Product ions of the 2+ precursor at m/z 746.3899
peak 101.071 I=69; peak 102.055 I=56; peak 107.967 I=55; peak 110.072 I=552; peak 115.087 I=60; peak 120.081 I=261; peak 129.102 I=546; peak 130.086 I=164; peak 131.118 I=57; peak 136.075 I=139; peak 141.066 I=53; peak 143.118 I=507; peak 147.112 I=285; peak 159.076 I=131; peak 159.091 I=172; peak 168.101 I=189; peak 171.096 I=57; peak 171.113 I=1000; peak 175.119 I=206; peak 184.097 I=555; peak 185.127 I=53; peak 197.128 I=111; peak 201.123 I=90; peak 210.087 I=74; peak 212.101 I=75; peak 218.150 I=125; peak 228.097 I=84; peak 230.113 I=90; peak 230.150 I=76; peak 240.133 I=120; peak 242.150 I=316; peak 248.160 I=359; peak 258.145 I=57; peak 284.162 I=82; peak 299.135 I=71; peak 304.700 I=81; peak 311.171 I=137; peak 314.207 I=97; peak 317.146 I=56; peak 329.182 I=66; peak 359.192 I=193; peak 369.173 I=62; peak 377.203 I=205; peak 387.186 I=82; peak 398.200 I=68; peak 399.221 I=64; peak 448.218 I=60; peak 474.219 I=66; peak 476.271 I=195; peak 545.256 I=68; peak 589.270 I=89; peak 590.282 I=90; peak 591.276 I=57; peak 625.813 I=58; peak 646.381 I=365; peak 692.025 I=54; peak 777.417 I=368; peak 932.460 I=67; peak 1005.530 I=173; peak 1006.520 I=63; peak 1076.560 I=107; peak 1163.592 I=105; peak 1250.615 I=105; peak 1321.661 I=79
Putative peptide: VAASSAK[Succinyl]MGLVETK
Estimated probability: 0.99
Chemical formula: C63H110N16O23S
Precursor error: +0.1 ppm
Matched intensity: 61%
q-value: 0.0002
From protein: Methylglutaconyl-CoA hydratase, mitochondrial (Auh, Q9JLZ3)
Species: Mus musculus
Measured neutral mass: 1490.765 Da
Order not shown by the fragments: V1-A2, G9-L10
Fragment assignments: Imm-E at 102.06, y(1)-H2O at 129.10, y(1)-NH3 at 130.09, int AS-H2O at 141.07, a(2) at 143.12, y(1) at 147.11, int AS at 159.08, b(2) at 171.11, int AAS-H2O at 212.10, int AAS at 230.11, y(2)-H2O at 230.15, b(3) at 242.15, y(2) at 248.16, b(4)-H2O at 311.17, int AASS at 317.15, b(4) at 329.18, y(3)-H2O at 359.19, int SAK[Succinyl]-H2O at 369.17, y(3) at 377.20, int SAK[Succinyl] at 387.19, b(5)-H2O at 398.20, int GLVE at 399.22, int SSAK[Succinyl] at 474.22, y(4) at 476.27, y(11)^2 at 625.81, y(6) at 646.38, y(7) at 777.42, y(8) at 1005.53, y(9) at 1076.56, y(10) at 1163.59, y(11) at 1250.62, y(12) at 1321.66

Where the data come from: Species of origin: Mus musculus. Recorded for this sample: strain: C57BL/6; material: brain tissue; treatment: sham (saline injection); time: 3 days after surgery; extract: succinyllysine-enriched peptides. The digest was prepared with trypsin. Spectra were recorded on Q Exactive HF using HCD fragmentation.